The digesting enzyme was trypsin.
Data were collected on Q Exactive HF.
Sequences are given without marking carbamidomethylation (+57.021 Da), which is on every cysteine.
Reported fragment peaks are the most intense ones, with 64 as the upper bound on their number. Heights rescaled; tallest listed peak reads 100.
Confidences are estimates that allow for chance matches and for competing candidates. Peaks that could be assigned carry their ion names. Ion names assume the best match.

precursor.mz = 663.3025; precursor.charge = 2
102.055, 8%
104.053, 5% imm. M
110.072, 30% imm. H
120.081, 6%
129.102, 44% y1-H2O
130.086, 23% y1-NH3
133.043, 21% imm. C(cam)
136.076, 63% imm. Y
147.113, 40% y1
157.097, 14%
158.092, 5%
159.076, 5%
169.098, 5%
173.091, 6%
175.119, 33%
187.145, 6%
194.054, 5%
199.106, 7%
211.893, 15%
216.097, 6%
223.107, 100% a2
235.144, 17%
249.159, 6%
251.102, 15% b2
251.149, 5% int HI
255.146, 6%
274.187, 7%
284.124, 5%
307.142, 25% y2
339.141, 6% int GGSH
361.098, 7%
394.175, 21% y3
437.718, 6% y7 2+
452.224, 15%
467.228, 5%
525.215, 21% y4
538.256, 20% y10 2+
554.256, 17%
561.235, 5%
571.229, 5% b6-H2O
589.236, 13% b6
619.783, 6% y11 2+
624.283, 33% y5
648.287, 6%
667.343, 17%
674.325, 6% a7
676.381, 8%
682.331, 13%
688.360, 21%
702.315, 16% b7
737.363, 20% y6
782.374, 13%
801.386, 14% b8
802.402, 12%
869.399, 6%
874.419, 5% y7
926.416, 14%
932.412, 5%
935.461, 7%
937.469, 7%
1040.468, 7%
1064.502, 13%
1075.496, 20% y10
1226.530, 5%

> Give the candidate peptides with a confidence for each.
1. SYGGSHIVMSCK (99%)

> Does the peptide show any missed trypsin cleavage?
There are none.